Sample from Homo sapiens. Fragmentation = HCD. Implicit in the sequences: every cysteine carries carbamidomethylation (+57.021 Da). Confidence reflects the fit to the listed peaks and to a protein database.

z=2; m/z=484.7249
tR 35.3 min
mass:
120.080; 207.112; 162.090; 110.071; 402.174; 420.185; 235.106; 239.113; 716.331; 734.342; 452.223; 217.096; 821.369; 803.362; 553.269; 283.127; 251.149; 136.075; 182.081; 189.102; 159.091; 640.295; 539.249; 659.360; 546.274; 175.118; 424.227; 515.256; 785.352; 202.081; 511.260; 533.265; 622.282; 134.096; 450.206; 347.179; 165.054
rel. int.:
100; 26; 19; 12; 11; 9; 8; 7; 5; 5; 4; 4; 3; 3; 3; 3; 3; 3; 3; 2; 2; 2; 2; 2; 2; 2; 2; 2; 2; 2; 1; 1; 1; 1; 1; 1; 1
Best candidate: FSSNIHTY
Posterior probability: 99%
Runners-up: none close
Modifications: none | Calculated monoisotopic mass: 967.4399 Da | Precursor mass error: -4.8 ppm | Explained intensity: 82% | Source protein: Spermatogenesis-associated serine-rich protein 1 (SPATS1, Q496A3) | Protein positions: 151-158 | Observed mass: 967.435 Da | Order not fixed by the main ion series: S3-N4
Peaks accounted for:
| m/z | ion |
|---|---|
| 120.080 | immonium F |
| 207.112 | a2 |
| 110.071 | immonium H |
| 402.174 | y3-H2O |
| 420.185 | y3 |
| 235.106 | b2 |
| 239.113 | HT internal |
| 716.331 | y6-H2O |
| 734.342 | y6 |
| 452.223 | SNIH internal |
| 217.096 | b2-H2O |
| 821.369 | y7 |
| 803.362 | y7-H2O |
| 283.127 | y2 |
| 251.149 | IH internal |
| 136.075 | immonium Y |
| 182.081 | y1 |
| 515.256 | y4-H2O |
| 202.081 | SN internal |
| 533.265 | y4 |